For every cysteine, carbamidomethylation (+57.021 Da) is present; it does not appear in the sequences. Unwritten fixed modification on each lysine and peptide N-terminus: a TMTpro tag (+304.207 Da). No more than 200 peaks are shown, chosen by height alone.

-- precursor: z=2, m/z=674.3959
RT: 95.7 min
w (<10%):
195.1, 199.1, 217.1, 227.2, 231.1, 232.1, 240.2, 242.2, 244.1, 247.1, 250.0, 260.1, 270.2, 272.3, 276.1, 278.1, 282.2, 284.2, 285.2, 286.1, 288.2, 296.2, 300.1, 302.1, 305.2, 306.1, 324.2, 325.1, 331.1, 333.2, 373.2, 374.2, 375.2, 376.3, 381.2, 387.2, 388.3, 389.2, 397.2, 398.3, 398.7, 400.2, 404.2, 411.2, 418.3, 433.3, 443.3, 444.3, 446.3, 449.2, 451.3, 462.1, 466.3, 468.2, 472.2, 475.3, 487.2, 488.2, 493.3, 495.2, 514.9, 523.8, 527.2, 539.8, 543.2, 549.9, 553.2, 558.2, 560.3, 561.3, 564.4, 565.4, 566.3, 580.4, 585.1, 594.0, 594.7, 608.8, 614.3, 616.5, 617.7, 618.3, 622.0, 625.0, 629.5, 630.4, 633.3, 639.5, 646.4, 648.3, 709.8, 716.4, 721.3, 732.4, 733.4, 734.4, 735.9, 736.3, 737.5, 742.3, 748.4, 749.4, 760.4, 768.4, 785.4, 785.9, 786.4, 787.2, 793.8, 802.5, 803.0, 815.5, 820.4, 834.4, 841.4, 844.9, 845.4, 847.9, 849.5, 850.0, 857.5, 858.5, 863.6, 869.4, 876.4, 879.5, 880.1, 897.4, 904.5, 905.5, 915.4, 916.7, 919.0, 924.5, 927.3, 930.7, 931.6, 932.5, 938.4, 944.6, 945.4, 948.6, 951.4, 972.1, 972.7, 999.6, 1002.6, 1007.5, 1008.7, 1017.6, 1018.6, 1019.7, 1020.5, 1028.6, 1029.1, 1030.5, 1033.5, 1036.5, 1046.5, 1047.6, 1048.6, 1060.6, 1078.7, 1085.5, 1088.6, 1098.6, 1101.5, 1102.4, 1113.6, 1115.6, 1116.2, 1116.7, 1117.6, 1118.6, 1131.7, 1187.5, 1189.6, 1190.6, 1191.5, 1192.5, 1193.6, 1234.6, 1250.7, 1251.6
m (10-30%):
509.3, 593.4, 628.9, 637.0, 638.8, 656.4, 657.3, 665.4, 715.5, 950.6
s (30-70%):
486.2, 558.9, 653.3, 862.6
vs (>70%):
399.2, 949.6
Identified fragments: 302.1 [y3+]; 399.2 [y4+]; 400.2 [y4+ isotope]; 486.2 [y5+]; 487.2 [y5+ isotope]; 616.5 [b3+]; 633.3 [y6+]; 665.4 [precursor-H2O++]; 715.5 [b4+]; 716.4 [b4+ isotope]; 732.4 [y7+]; 733.4 [y7+ isotope]; 862.6 [b5+]; 863.6 [b5+ isotope]; 931.6 [b6-H2O+]; 932.5 [b6-H2O+ isotope]; 949.6 [b6+]; 950.6 [b6+ isotope]
Candidates: {"VLVVFSPPEG": "99%"}
PTMs: only the fixed ones; Precursor mass error: +0.2 ppm; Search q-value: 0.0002; From protein: Cupin type-2 domain-containing protein (KY5_4016c, A0A291QC31); Order taken from the database: V1-V3, P8-G10

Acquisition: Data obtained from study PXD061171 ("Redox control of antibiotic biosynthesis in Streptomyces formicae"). The sample was obtained from Streptomyces formicae. Conditions of this sample: material: whole-cell biomass; medium: SFM agar; time: 5 days growth. Peptides were produced with trypsin as the protease. Mass spectrometer: Orbitrap Eclipse. Fragmentation method: CID. The fragment scans are low resolution (about ±0.5 m/z).